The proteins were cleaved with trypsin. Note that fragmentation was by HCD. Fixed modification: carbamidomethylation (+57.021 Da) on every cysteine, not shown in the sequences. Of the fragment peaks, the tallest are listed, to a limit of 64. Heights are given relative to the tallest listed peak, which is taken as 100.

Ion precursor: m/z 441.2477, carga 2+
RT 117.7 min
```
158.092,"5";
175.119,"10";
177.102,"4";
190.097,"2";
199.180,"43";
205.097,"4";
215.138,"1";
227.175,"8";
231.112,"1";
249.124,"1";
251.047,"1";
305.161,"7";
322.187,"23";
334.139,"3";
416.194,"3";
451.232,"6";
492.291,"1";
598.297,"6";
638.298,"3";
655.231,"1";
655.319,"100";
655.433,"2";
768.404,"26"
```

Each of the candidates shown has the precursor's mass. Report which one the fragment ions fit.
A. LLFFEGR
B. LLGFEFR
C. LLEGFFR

B, i.e. LLGFEFR. Compare the matched b and y ions: 4 for A, 7 for B and 5 for C.

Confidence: firm
Peaks accounted for: 175.12 (y1), 322.19 (y2), 451.23 (y3), 598.30 (y4), 655.32 (y5), 768.40 (y6), 227.18 (b2), 158.09 (y1-NH3), 305.16 (y2-NH3), 638.30 (y5-NH3), 199.18 (a2), 177.10 (int(GF-CO)), 205.10 (int(GF)), 334.14 (int(GFE))